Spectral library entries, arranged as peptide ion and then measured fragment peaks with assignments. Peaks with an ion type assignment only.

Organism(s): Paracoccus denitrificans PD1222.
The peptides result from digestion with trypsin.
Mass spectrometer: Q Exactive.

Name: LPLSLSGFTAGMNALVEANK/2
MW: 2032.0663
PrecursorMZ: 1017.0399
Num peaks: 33
147.113 14 y1
157.134 10 int AL-CO
183.149 59 a2
185.129 11 int AL
201.123 28 int LS
211.145 88 b2
213.159 9 int LV
261.156 37 y2
280.167 38 int PLS-H2O
298.177 57 int PLS
324.228 30 b3
332.193 37 y3
383.267 11 a4
393.250 70 b4-H2O
411.264 54 b4
461.237 64 y4
496.350 28 a5
498.295 10 int PLSLS
506.332 12 b5-H2O
524.341 10 b5
560.304 39 y5
611.375 10 b6
650.391 11 b7-H2O
673.391 15 y6
744.435 10 y7
898.495 13 b9-H2O
1046.537 63 y10
1117.565 58 y11
1218.611 51 y12
1365.690 28 y13
1422.690 67 y14
1509.743 100 y15
1709.846 15 y17
Match confidence: 99%

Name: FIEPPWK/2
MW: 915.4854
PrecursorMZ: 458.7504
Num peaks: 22
70.066 42 imm. P
84.045 2 imm. E-H2O
84.082 9 imm. K-NH3
86.097 100 imm. L/I
102.056 2 imm. E
120.081 96 imm. F
129.102 11 y1-H2O
130.087 5 y1-NH3
147.113 10 y1
159.091 2 imm. W
195.113 2 int PP
233.165 73 a2
243.134 4 int IE
256.145 8 int PW-CO
261.160 10 b2
284.140 10 int PW
333.191 2 y2
430.247 17 y3
527.299 40 y4
638.330 20 y5-H2O
656.338 12 y5
769.428 2 y6
Match confidence: 99%

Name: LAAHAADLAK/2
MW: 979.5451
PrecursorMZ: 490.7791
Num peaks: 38
84.082 41 imm. K-NH3
86.097 100 imm. L/I
88.040 3 imm. D
110.072 52 imm. H
115.087 14 int AA-CO
129.103 54 y1-H2O
130.087 41 y1-NH3
143.082 11 int AA
147.113 74 y1
157.134 48 a2
181.109 10 int AH-CO
185.129 54 b2
200.139 3 y2-H2O
201.124 4 y2-NH3
209.104 30 int AH
218.150 29 y2
256.165 3 b3
258.108 7 int AAD
280.140 12 int AAH
331.234 28 y3
351.178 5 int AAHA
363.201 49 y7²⁺
365.229 11 a4
371.193 7 int AADL
393.224 14 b4
395.168 9 int HAAD
398.719 26 y8²⁺
434.239 22 y9²⁺
446.261 3 y4
464.263 10 b5
517.301 14 y5
588.338 41 y6
632.316 4 b7-H2O
650.324 32 b7
725.392 22 y7
763.405 13 b8
796.432 19 y8
834.448 8 b9
Match confidence: 99%

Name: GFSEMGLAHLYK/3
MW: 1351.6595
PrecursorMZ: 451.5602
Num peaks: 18
102.056 3 imm. E
104.054 18 imm. M
110.072 12 imm. H
120.081 100 imm. F
129.103 5 y1-H2O
130.087 6 y1-NH3
136.076 11 imm. Y
147.113 7 y1
177.102 62 a2
189.087 19 int SE-CO
205.097 7 b2
217.082 25 int SE
322.189 3 int LAH
379.207 4 int GLAH
560.319 3 y4
631.358 5 y5
801.459 14 y7
932.493 12 y8
Match confidence: 99%

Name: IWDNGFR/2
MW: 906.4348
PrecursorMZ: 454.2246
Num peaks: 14
86.097 100 imm. L/I
112.088 3 imm. R-NH3
120.081 4 imm. F
158.092 1 y1-NH3
159.092 8 imm. W
175.119 14 y1
272.176 10 a2
300.172 3 b2
305.162 1 y2-NH3
379.208 1 y3
389.171 4 y6-NH3²⁺
493.253 13 y4
608.279 25 y5
794.358 16 y6
Match confidence: 99%